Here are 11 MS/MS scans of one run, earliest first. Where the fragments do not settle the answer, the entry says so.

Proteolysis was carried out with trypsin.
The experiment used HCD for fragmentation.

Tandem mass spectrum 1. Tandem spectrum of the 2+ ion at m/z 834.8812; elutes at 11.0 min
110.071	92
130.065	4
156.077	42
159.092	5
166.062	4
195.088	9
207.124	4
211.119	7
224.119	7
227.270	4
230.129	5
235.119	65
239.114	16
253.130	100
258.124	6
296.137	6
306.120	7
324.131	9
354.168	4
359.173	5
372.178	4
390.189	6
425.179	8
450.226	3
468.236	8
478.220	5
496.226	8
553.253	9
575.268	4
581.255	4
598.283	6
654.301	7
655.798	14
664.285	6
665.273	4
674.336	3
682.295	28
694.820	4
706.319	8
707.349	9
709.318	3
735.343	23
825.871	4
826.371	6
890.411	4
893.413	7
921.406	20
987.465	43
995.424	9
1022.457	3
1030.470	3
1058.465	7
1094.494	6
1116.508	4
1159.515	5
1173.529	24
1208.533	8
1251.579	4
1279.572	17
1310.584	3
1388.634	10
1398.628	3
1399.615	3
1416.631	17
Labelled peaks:
ion	m/z
y1 +H	156.077
y2 +P	253.130
y3 +H	390.189
y5 +NA	575.268
y6 +V	674.336
y8 +SE	890.411
y9 +P	987.465
y10 +E	1116.508
y11 +G	1173.529
y12 +H	1310.584
y12++	655.798
y13++ +T	706.319
b2 +WA	258.124
b3 +T	359.173
b4 +H	496.226
b5 +G	553.253
b6 +E	682.295
b9 +PSE	995.424
b10 +V	1094.494
b11 +N	1208.533
b12 +A	1279.572
b13 +H	1416.631
y2-H2O	235.119
y3-H2O	372.178
b4-H2O	478.220
b6-H2O	664.285
b13-H2O	1398.628
b13-NH3	1399.615
a2	230.129
a4	468.236
a6	654.301
a12	1251.579
a13	1388.634
precursor-H2O++	825.871
precursor-NH3++	826.371
int HG	195.088
int TH-CO	211.119
int TH	239.114
int THG	296.137
int HGE-H2O	306.120
int HGE	324.131
int THGE	425.179
int PSEVNA	598.283
immonium H	110.071
immonium W	159.092
Assignment: WATHGEPSEVNAHPH
Confidence in the match: near certain
Modifications: none
Monoisotopic mass: 1667.7441 Da
Intensity explained: 85%
Peptide ends: one end was not made by the enzyme

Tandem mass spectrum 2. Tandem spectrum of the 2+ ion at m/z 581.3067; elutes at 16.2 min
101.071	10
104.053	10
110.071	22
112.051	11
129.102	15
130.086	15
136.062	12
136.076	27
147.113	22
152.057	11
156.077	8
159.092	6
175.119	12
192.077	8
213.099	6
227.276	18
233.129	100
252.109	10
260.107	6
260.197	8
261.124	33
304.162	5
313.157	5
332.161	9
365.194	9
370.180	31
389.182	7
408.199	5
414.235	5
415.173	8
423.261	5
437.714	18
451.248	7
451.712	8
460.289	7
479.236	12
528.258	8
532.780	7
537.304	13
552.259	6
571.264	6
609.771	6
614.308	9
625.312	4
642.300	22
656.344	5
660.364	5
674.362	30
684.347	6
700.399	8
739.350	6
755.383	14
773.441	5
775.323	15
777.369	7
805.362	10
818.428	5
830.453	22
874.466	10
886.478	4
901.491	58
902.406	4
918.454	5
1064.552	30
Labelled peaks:
ion	m/z
y1 +K	147.113
y2 +L	260.197
y3 +Y	423.261
y4 +N	537.304
y5 +H	674.362
y7 +GV	830.453
y8 +A	901.491
y8++	451.248
y9 +Y	1064.552
y9++	532.780
b2 +PY	261.124
b3 +A	332.161
b4 +G	389.182
b6 +VH	625.312
b6++	313.157
b7 +N	739.350
b7++	370.180
b8++ +Y	451.712
y1-H2O	129.102
y1-NH3	130.086
a2	233.129
a3	304.162
int HN	252.109
int AGVH	365.194
int GVHN	408.199
int HNY	415.173
int HNYL	528.258
immonium H	110.071
immonium Y	136.076
Assignment: PYAGVHNYLK
Confidence in the match: near certain
Modifications: none
Monoisotopic mass: 1160.5978 Da
Intensity explained: 63%

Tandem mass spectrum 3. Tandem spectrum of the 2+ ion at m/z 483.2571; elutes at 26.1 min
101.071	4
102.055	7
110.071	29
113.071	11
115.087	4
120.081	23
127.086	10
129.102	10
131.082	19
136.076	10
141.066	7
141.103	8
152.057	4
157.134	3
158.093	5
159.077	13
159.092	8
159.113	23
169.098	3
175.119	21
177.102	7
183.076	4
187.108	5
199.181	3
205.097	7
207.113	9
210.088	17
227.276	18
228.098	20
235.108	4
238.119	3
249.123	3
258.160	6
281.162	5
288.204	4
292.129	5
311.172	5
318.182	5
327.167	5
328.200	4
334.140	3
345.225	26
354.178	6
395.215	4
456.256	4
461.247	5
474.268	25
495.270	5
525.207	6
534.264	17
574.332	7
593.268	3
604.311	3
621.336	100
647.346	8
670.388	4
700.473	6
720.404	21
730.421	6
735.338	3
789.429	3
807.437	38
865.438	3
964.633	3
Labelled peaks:
ion	m/z
y1 +R	175.119
y2 +I	288.204
y3 +G	345.225
y4 +E	474.268
y5 +F	621.336
y5++	311.172
y6 +V	720.404
y7 +S	807.437
b2 +GT	159.077
y1-NH3	158.093
y3-NH3	328.200
y4-H2O	456.256
y5-NH3	604.311
y7-H2O	789.429
y7-H2O++	395.215
b2-H2O	141.066
b3-H2O	228.098
b4-H2O	327.167
a2	131.082
int SV-CO	159.113
int SV-H2O	169.098
int SV	187.108
int FEG	334.140
immonium E	102.055
immonium F	120.081
Assignment: GTSVFEGIR
Confidence in the match: near certain
Modifications: none
Monoisotopic mass: 964.4978 Da
Intensity explained: 58%
Peptide ends: one end was not made by the enzyme

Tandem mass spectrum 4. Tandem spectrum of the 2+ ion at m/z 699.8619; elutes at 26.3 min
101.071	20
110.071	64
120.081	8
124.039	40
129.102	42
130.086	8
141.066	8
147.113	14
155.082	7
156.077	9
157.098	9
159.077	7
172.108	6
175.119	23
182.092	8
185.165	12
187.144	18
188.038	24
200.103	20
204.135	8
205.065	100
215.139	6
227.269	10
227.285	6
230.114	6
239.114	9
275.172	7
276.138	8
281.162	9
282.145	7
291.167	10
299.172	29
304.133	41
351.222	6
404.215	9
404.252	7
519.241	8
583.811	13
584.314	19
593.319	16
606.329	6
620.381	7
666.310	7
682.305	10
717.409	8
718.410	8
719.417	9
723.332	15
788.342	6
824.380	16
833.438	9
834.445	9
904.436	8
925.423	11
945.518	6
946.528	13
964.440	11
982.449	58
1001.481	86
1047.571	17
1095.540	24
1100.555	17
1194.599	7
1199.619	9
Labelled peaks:
ion	m/z
y1 +R	175.119
y8	904.436
y9 +P	1001.481
y10 +V	1100.555
y11 +V	1199.619
b2 +QA	200.103
b3 +V	299.172
b2-H2O	182.092
b3-H2O	281.162
b3-NH3	282.145
a1	101.071
a2	172.108
Assignment: QAVVPSTWNSGPR
Confidence in the match: very likely
Modifications: none
Monoisotopic mass: 1397.7052 Da
Intensity explained: 23%
Peptide ends: one end was not made by the enzyme

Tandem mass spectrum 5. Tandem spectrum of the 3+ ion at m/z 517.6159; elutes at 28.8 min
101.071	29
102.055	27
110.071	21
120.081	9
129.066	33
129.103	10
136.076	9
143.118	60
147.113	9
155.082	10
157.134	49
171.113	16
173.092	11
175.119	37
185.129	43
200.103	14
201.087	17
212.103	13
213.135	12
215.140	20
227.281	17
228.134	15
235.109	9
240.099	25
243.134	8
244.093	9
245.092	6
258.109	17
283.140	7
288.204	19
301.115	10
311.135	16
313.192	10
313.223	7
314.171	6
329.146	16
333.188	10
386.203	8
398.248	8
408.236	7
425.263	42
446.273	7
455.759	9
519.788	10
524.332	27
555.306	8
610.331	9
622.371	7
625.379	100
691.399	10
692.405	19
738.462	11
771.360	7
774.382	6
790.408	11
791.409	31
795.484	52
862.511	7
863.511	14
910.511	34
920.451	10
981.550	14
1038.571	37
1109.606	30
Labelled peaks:
ion	m/z
y1 +R	175.119
y2 +L	288.204
y3 +H	425.263
y3++	213.135
y4 +V	524.332
y5 +T	625.379
y5++	313.192
y6 +I	738.462
y7 +G	795.484
y7++	398.248
y8 +D	910.511
y8++	455.759
y9 +A	981.550
y10 +G	1038.571
y10++	519.788
y11 +A	1109.606
y11++	555.306
b2 +IA	185.129
b3 +E	314.171
y3-NH3	408.236
y12-H2O++	610.331
a2	157.134
int AG	129.066
int GI-CO	143.118
int GI	171.113
int AE-CO	173.092
int QA	200.103
int AE	201.087
int IT	215.140
int EQ-H2O	240.099
int GAD	244.093
int EQ	258.109
int GADG	301.115
int AEQ-H2O	311.135
int AEQ	329.146
immonium Q	101.071
immonium E	102.055
immonium H	110.071
Assignment: IAEQAGADGITVHLR
Confidence in the match: near certain
Modifications: none
Monoisotopic mass: 1549.8213 Da
Intensity explained: 77%
Peptide ends: one end was not made by the enzyme

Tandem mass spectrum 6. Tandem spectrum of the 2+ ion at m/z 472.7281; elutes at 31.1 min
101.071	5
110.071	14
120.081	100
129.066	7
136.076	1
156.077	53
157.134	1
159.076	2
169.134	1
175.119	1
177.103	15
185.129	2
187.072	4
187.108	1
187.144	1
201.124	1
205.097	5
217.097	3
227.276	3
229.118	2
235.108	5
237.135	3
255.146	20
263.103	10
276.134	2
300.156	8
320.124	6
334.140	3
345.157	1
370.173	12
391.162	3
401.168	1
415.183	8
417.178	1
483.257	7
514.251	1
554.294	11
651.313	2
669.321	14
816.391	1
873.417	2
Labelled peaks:
ion	m/z
y1 +H	156.077
y2 +V	255.146
y3 +D	370.173
y4 +I	483.257
y5 +A	554.294
y6 +D	669.321
y7 +F	816.391
y8 +G	873.417
b2 +AG	129.066
b3 +F	276.134
b4 +D	391.162
y2-H2O	237.135
y6-H2O	651.313
a2	101.071
int AI-CO	157.134
int DA-CO	159.076
int GF-CO	177.103
int AI	185.129
int DA	187.072
int ID-CO	201.124
int GF	205.097
int ID	229.118
int FD-CO	235.108
int FD	263.103
int DAI	300.156
int GFD	320.124
int FDA	334.140
int DAID	415.183
immonium H	110.071
immonium F	120.081
Assignment: AGFDAIDVH
Confidence in the match: near certain
Modifications: none
Monoisotopic mass: 943.4399 Da
Intensity explained: 95%
Peptide ends: one end was not made by the enzyme

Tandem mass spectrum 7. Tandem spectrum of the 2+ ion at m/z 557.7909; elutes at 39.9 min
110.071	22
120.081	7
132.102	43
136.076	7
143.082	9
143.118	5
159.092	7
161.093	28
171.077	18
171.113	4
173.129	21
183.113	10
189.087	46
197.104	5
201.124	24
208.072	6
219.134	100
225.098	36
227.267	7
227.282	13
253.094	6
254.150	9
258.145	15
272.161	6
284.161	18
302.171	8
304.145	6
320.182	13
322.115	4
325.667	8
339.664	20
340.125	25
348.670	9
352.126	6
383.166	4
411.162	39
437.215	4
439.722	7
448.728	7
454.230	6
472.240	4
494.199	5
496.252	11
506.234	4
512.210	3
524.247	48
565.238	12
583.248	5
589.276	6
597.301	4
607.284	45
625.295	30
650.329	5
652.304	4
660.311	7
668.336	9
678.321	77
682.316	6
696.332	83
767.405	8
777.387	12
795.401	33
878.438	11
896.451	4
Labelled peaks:
ion	m/z
y1 +L	132.102
y2 +S	219.134
y3 +T	320.182
b2 +SH	225.098
b3 +D	340.125
b4 +A	411.162
b5 +L	524.247
b6 +T	625.295
b7 +A	696.332
b7++	348.670
b8 +V	795.401
b9 +T	896.451
b9++	448.728
y2-H2O	201.124
y3-H2O	302.171
b3-H2O	322.115
b5-H2O	506.234
b6-H2O	607.284
b6-H2O++	304.145
b7-H2O	678.321
b7-H2O++	339.664
b8-H2O	777.387
b9-H2O	878.438
b9-H2O++	439.722
a2	197.104
a4	383.166
a5	496.252
a6	597.301
a7	668.336
a8	767.405
int AV-CO	143.118
int TS-CO	161.093
int TS-H2O	171.077
int AV	171.113
int TS	189.087
int HD	253.094
int TAV-H2O	254.150
int TAV	272.161
int HDAL	437.215
immonium H	110.071
Assignment: SHDALTAVTSL
Confidence in the match: near certain
Modifications: none
Monoisotopic mass: 1113.5666 Da
Intensity explained: 82%
Peptide ends: one end was not made by the enzyme

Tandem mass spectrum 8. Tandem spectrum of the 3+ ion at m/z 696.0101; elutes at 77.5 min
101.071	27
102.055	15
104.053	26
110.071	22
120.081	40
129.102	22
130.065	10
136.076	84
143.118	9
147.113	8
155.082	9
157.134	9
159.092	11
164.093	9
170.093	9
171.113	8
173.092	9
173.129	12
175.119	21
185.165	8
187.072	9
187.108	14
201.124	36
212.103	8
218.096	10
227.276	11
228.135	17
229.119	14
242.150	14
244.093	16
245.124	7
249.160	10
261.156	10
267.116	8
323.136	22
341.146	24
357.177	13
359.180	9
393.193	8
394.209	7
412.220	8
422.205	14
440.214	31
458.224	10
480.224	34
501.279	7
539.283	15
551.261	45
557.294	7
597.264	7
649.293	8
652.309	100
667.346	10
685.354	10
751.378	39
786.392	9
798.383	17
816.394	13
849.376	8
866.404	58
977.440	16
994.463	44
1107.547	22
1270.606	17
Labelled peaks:
ion	m/z
y1 +R	175.119
y3 +MS	393.193
y4 +S	480.224
y5 +A	551.261
y6 +T	652.309
y7 +V	751.378
y8 +D	866.404
y9 +Q	994.463
y10 +L	1107.547
y11 +Y	1270.606
b2 +EG	187.072
b5 +ATV	458.224
b6 +V	557.294
b7 +Q	685.354
b8 +M	816.394
y2-NH3	245.124
y8-NH3	849.376
y9-NH3	977.440
b4-H2O	341.146
b5-H2O	440.214
b6-H2O	539.283
b7-H2O	667.346
b8-H2O	798.383
a1	102.055
int AT-H2O	155.082
int AT	173.092
int TV-CO	173.129
int TV	201.124
int VQ	228.135
int LQ	242.150
int QD	244.093
int LQD	357.177
immonium Q	101.071
immonium M	104.053
immonium Y	136.076
Assignment: EGATVVQMYLQDVTASMSR
Confidence in the match: very likely
Modifications: none
Monoisotopic mass: 2084.9871 Da
Intensity explained: 71%

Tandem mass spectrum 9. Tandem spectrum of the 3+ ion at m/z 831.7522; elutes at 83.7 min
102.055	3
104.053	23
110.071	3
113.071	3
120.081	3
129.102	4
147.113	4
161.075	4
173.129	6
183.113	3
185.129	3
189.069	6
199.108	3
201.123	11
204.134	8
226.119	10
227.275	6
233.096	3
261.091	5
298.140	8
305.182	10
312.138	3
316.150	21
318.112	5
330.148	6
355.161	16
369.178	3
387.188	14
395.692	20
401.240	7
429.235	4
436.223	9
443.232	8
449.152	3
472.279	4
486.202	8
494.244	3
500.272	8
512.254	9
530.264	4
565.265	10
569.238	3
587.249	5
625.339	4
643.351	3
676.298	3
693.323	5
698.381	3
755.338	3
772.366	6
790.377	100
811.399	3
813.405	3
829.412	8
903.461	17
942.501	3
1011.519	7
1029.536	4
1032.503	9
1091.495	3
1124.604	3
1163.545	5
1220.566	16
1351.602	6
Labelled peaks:
ion	m/z
y1 +K	147.113
y2 +G	204.134
y3 +T	305.182
y4 +M	436.223
y5 +E	565.265
y6 +Q	693.323
y7 +P	790.377
y7++	395.692
y8 +I	903.461
y9 +E	1032.503
y10 +M	1163.545
y11 +G	1220.566
y12 +M	1351.602
b2 +LS	201.123
b3 +D	316.150
b4 +I	429.235
b5 +A	500.272
b8 +PTM	829.412
b9 +L	942.501
b10 +S	1029.536
y1-H2O	129.102
y7-H2O	772.366
y8-H2O++	443.232
b2-H2O	183.113
b3-H2O	298.140
b8-H2O	811.399
b10-H2O	1011.519
b11-H2O	1124.604
a2	173.129
a4	401.240
a5	472.279
int MG-CO	161.075
int IA	185.129
int MG	189.069
int PT	199.108
int PQ	226.119
int TM	233.096
int ME	261.091
int PTM-H2O	312.138
int GME	318.112
int PTM	330.148
int PQE	355.161
int SDIA	387.188
int MGME	449.152
int PQEM	486.202
int PTMLS	530.264
int PQEMT	587.249
int PTMLSL	643.351
immonium E	102.055
immonium M	104.053
Assignment: LSDIAPTMLSLMGMEIPQEMTGK
Confidence in the match: very likely
Modifications: none
Monoisotopic mass: 2492.2035 Da
Intensity explained: 90%

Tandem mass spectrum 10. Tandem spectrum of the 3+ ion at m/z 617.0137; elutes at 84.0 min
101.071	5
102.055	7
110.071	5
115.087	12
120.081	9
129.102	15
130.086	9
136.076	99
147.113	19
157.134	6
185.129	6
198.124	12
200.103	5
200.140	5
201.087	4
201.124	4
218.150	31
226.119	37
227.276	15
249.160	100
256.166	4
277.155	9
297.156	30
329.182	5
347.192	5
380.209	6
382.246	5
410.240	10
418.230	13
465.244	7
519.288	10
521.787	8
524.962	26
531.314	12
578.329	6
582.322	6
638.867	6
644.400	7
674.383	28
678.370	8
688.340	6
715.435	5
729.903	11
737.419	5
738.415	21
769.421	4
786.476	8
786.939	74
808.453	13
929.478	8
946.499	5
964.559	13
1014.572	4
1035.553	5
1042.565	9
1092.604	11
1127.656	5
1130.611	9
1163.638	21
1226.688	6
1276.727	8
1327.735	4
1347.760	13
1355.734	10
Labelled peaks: none
Assignment: unidentified

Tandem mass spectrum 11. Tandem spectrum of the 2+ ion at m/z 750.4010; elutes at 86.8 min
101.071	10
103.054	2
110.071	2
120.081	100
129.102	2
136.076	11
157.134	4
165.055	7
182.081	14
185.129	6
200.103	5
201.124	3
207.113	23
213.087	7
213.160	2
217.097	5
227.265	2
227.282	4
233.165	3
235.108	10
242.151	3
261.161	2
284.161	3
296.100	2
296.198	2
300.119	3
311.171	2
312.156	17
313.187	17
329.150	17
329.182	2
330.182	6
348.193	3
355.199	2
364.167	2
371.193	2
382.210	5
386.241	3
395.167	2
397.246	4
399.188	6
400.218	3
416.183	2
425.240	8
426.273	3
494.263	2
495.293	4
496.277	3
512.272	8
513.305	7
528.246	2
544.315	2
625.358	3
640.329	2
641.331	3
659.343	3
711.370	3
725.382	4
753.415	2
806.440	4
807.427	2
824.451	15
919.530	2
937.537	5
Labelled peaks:
ion	m/z
y1 +Y	182.081
y2 +F	329.150
y3 +S	416.183
b2 +IA	185.129
b3 +Q	313.187
b4 +L	426.273
b5 +S	513.305
b7 +PD	725.382
b8 +V	824.451
b9 +I	937.537
b5-H2O	495.293
b5-NH3	496.277
b8-H2O	806.440
b8-NH3	807.427
b9-H2O	919.530
a2	157.134
int AQ	200.103
int LS	201.124
int FS-CO	207.113
int PD	213.087
int VI	213.160
int FS-H2O	217.097
int IF-CO	233.165
int FS	235.108
int QL	242.151
int IF	261.161
int SPD	300.119
int QLS-H2O	311.171
int PDV	312.156
int QLS	329.182
int IFS-H2O	330.182
int IFS	348.193
int SPDV	399.188
int AQLS	400.218
int PDVI	425.240
int PDVIFS	659.343
immonium Q	101.071
immonium F	120.081
immonium Y	136.076
Assignment: IAQLSPDVIFSFY
Confidence in the match: very likely
Modifications: none
Monoisotopic mass: 1498.7708 Da
Intensity explained: 83%
Peptide ends: one end was not made by the enzyme